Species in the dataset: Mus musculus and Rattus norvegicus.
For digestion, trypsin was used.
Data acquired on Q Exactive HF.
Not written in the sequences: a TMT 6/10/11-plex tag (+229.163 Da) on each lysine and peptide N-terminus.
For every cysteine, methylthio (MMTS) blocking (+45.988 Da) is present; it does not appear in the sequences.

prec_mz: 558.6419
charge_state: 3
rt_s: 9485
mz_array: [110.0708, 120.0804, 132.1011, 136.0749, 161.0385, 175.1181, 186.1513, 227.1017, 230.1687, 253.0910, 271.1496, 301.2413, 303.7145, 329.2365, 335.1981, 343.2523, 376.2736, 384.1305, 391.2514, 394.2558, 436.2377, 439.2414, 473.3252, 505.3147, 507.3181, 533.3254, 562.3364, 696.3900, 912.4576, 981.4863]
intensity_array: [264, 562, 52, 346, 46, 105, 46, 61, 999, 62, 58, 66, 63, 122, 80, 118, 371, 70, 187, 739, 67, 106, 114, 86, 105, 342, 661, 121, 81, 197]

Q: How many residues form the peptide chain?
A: 11 residues in total.

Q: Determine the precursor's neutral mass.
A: The neutral mass is 1672.904 Da, from (m/z − 1.00728) × 3.

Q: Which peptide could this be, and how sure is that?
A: VFGYTDSLGEK, probability 99%

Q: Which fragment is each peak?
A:
m/z 120.0804: immonium F
m/z 136.0749: immonium Y
m/z 230.1687: whole tag
m/z 301.2413: a1
m/z 329.2365: b1
m/z 376.2736: y1
m/z 439.2414: y6(2+)
m/z 505.3147: y2
m/z 533.3254: b3
m/z 562.3364: y3
m/z 696.3900: b4
m/z 912.4576: b6
m/z 981.4863: b7-H2O

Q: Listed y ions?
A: y1, y2, y3 and y6.